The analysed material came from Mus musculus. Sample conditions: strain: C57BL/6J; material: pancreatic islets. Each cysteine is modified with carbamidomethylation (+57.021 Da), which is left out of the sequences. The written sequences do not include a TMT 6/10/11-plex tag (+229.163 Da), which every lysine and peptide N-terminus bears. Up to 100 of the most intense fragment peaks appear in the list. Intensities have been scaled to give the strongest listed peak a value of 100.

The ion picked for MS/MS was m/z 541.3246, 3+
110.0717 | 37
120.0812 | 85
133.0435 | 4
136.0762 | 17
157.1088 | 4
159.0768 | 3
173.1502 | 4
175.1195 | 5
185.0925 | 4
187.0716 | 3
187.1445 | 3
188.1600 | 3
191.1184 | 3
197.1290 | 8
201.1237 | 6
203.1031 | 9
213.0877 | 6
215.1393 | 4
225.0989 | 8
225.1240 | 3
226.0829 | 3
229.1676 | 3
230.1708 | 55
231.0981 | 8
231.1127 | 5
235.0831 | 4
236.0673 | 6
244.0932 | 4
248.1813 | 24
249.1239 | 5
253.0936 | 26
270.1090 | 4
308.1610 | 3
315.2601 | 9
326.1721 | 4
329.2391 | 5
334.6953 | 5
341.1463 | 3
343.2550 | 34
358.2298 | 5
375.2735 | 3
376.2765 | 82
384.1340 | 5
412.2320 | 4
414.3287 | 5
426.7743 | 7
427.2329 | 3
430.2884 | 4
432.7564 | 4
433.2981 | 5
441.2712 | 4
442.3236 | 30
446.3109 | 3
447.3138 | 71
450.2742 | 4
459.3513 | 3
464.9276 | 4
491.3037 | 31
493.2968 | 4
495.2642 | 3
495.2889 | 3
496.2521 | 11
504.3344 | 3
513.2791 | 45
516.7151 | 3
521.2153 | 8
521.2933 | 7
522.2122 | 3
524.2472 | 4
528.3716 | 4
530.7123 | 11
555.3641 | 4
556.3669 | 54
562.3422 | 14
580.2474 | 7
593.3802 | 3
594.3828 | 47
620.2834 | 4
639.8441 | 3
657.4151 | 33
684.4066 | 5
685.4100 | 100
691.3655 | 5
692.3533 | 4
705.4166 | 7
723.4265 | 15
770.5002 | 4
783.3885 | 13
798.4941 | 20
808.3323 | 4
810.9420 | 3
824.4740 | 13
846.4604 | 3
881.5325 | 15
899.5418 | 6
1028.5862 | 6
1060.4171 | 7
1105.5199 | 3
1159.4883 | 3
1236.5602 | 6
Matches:
* LVY(ph)KFGK (prob. 0.90)
Elemental formula: C67[13C]12H128N12[15N]3O18P
Precursor error: -5.7 ppm
Explained intensity: 30%
Residues the ladder does not order: Y3-F5
Annotation: 376.2765 y1; 433.2981 y2; 343.2550 b1; 442.3236 b2; 513.2791 b4-NH3++; 315.2601 a1; 414.3287 a2; 120.0812 Imm-F; 136.0762 Imm-Y; 230.1708 cleaved tag